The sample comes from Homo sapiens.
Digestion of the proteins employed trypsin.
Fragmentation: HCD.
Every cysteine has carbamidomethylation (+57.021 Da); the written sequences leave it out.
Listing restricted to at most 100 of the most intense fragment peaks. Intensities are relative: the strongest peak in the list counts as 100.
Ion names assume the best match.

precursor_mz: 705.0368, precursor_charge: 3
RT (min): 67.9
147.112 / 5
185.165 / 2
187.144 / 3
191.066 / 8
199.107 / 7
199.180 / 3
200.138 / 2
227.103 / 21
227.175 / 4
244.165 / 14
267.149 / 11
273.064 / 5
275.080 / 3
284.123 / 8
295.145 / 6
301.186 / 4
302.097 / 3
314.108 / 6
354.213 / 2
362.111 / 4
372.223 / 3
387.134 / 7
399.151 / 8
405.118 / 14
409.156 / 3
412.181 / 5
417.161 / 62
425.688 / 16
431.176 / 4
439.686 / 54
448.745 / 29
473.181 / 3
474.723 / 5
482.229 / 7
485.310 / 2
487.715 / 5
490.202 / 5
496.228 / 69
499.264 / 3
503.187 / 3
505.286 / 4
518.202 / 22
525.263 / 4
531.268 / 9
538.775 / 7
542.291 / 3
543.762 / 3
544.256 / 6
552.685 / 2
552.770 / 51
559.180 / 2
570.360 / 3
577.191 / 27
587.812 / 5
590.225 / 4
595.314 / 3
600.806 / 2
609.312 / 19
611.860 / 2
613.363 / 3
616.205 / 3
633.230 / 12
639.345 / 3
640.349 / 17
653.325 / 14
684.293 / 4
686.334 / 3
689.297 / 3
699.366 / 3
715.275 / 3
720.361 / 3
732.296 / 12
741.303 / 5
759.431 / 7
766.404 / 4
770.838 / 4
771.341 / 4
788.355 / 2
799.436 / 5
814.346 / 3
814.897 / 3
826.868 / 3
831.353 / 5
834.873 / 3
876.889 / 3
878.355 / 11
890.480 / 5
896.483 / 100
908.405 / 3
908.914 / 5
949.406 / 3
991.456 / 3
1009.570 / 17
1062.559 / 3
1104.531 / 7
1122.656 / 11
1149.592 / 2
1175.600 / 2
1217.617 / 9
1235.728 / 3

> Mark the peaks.
y1 at 147.112, y2 at 244.165, y3 at 372.223, y4 at 485.310, y5 at 613.363, y7 at 799.436, y8 at 896.483, y8++ at 448.745, y9 at 1009.570, y9++ at 505.286, y10 at 1122.656, y11 at 1235.728, b4 at 409.156, b6 at 684.293, b7 at 741.303, b8 at 878.355, b8++ at 439.686, b9 at 991.456, b9++ at 496.228, b10 at 1104.531, b10++ at 552.770, b11 at 1217.617, b11++ at 609.312, b15++ at 814.897, y3-H2O at 354.213, b8-NH3++ at 431.176, b9-NH3++ at 487.715, b10-H2O++ at 543.762, b10-NH3++ at 544.256, b11-NH3++ at 600.806, precursor-NH3+++ at 699.366, LL-CO internal at 199.180, LL internal at 227.175, PGE internal at 284.123, PGEQ internal at 412.181, PGEQI internal at 525.263, PGEQIQ internal at 653.325

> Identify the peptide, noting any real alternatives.
[+43.0058]-GNGHFQGHLLLPGEQIQPK [0.99]